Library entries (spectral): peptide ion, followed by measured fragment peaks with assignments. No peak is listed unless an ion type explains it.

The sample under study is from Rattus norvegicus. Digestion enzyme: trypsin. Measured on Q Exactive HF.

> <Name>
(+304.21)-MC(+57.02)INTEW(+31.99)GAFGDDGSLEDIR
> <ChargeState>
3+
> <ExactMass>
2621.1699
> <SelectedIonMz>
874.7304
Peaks
(120.081 473) <immonium F>
(158.092 30) <y(1)-NH3>
(159.092 62) <immonium W>
(175.119 221) <y(1)>
(198.087 61) <int. NT-H2O>
(213.087 32) <int. TE-H2O>
(216.098 55) <int. NT>
(231.097 43) <int. TE>
(271.176 31) <y(2)-NH3>
(276.098 95) <int. W(+31.99)G>
(288.203 776) <y(2)>
(305.214 66) <whole tag>
(320.124 45) <int. FGD>
(330.108 33) <int. EW(+31.99)-H2O>
(347.136 45) <int. W(+31.99)GA>
(348.119 31) <int. EW(+31.99)>
(387.130 45) <int. EW(+31.99)G-H2O>
(403.230 115) <y(3)>
(405.141 40) <int. EW(+31.99)G>
(408.260 30) <a(1)>
(436.255 241) <b(1)>
(449.166 35) <int. TEW(+31.99)>
(532.272 91) <y(4)>
(568.290 57) <a(2)>
(596.285 551) <b(2)>
(645.357 93) <y(5)>
(681.374 141) <a(3)>
(709.369 581) <b(3)>
(732.388 88) <y(6)>
(771.393 27) <y(7)-H2O>
(789.410 583) <y(7)>
(795.417 48) <a(4)>
(823.412 574) <b(4)>
(896.463 41) <a(5)>
(904.438 457) <y(8)>
(906.449 220) <b(5)-H2O>
(924.460 405) <b(5)>
(1001.449 28) <y(9)-H2O>
(1019.464 242) <y(9)>
(1025.508 52) <a(6)>
(1053.503 387) <b(6)>
(1058.473 85) <y(10)-H2O>
(1076.485 999) <y(10)>
(1205.540 55) <y(11)-H2O>
(1223.554 588) <y(11)>
(1253.552 109) <b(7)-H2O>
(1271.570 77) <b(7)>
(1294.589 114) <y(12)>
(1310.577 136) <b(8)-H2O>
(1328.592 89) <b(8)>
(1351.612 230) <y(13)>
(1371.636 52) <a(9)>
(1399.628 123) <b(9)>
(1552.657 89) <y(14)-NH3>
(1569.679 38) <y(14)>
END
How sure: 90%

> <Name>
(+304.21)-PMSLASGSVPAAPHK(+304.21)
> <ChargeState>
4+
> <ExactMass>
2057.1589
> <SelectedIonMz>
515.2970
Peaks
(110.071 192) <immonium H>
(141.102 82) <int. PA-CO>
(145.061 23) <int. SG>
(169.097 156) <int. PA>
(207.124 32) <int. PH-CO>
(214.082 49) <int. SGS-H2O>
(232.093 62) <int. SGS>
(235.119 80) <int. PH>
(240.134 149) <int. PAA>
(305.214 124) <whole tag>
(451.320 469) <y(1)>
(570.367 20) <y(2)-H2O>
(588.379 521) <y(2)>
(620.340 459) <b(3)>
(667.419 34) <y(3)-H2O>
(685.431 999) <y(3)>
(705.428 147) <a(4)>
(733.423 78) <b(4)>
(756.468 146) <y(4)>
(776.466 230) <a(5)>
(804.460 62) <b(5)>
(827.505 80) <y(5)>
(924.558 666) <y(6)>
(1017.535 106) <b(8)-H2O>
(1035.546 85) <b(8)>
(1106.618 52) <a(9)>
(1116.604 74) <b(9)-H2O>
(1134.614 55) <b(9)>
(1167.678 27) <y(9)>
(1231.661 26) <b(10)>
(1254.712 70) <y(10)>
END
How sure: 99%

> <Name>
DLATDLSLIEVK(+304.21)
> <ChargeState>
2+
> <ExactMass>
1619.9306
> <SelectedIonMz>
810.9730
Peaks
(201.123 226) <a(2)>
(229.118 227) <b(2)>
(270.109 91) <int. ATD-H2O>
(288.119 110) <int. ATD>
(298.140 67) <int. DLS-H2O>
(300.156 209) <b(3)>
(305.214 70) <whole tag>
(316.151 40) <int. DLS>
(330.166 48) <int. TDL>
(342.202 37) <int. IEV>
(373.208 34) <a(4)>
(383.193 87) <b(4)-H2O>
(401.204 155) <b(4)>
(429.234 39) <int. DLSL>
(451.320 999) <y(1)>
(498.219 54) <b(5)-H2O>
(516.230 60) <b(5)>
(550.389 581) <y(2)>
(661.420 52) <y(3)-H2O>
(679.431 375) <y(3)>
(792.515 265) <y(4)>
(905.600 65) <y(5)>
(992.632 78) <y(6)>
END
How sure: 99%